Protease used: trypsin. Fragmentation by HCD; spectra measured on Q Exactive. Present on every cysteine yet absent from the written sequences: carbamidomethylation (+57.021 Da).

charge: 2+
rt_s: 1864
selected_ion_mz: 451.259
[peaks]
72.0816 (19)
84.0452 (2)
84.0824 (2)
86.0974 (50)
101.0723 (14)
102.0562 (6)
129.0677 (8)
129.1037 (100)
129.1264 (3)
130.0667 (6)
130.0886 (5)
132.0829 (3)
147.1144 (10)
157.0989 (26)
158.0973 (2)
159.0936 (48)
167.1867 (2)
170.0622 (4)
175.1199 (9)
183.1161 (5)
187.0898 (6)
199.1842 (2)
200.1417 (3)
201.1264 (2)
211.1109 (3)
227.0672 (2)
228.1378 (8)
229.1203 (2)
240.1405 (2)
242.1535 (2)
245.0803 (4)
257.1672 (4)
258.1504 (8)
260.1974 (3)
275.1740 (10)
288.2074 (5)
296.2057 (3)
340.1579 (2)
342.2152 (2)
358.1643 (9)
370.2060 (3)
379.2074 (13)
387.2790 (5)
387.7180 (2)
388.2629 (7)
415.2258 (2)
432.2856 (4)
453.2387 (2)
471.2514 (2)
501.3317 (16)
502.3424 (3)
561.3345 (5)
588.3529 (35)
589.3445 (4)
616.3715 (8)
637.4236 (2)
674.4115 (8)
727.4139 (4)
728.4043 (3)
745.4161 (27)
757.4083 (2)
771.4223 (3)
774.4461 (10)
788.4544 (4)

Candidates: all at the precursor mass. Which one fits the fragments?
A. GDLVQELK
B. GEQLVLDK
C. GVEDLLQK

(C)
Count of matched b and y ions: 3 for A, 1 for B and 6 for C.

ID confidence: very strong
Assigned peaks:
a2	129.10
immonium L/I	86.10
y6	745.42
b2	157.10
immonium V	72.08
immonium Q	101.07
y2	275.17
y1	147.11
int EDL	358.16
a3	258.15
y5	616.37
y3	388.26
immonium E	102.06
y1-NH3	130.09
int ED	245.08
int VE-H2O	211.11
int VE	229.12
immonium K-NH3	84.08
int LQ	242.15
int EDLL	471.25
immonium E-H2O	84.05
int VE-CO	201.13
int ED-H2O	227.07